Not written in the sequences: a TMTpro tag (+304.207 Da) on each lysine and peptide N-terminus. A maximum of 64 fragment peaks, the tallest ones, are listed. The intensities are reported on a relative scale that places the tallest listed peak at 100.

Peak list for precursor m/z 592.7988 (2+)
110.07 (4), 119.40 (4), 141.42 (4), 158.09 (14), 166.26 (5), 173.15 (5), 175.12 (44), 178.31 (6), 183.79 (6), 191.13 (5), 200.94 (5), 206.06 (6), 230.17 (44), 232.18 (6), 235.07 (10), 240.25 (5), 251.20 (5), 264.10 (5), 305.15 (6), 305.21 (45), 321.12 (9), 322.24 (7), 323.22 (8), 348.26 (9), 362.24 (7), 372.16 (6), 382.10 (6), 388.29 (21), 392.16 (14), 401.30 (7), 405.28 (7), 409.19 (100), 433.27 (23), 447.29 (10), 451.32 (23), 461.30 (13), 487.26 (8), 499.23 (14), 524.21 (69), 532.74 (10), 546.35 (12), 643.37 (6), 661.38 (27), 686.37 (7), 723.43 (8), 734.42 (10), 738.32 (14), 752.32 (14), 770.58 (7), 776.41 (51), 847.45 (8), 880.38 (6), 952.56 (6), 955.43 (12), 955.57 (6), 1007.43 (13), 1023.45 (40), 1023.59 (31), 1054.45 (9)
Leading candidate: QIDDAM[+31.9898]R (0.90)
Molecular formula: C41[13C]7H82N12[15N]2O18S; Calculated monoisotopic mass: 1183.5828 Da; Explained intensity: 51%; Protein match: AMP deaminase 1 (Ampd1, Q3V1D3); Organism: Mus musculus; Measured neutral mass: 1183.583 Da; Residues the ladder does not order: none
Assignments:
409.19	y3
524.21	y4
776.41	b4
305.21	cleaved tag
175.12	y1
661.38	b3
433.27	b1
752.32	y6
158.09	y1-NH3
392.16	y3-NH3
546.35	b2
235.07	internal AM[+31.9898]
321.12	y2-NH3
847.45	b5
405.28	a1
643.37	b3-H2O

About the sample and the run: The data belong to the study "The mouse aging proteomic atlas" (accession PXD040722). The biological material was derived from Mus musculus. Recorded for this sample: strain: C57BL/6J; genotype: wild type; mixed in run: ages 6, 15, 24 and 30 months. The protease used was trypsin. Instrument: Orbitrap Fusion Lumos.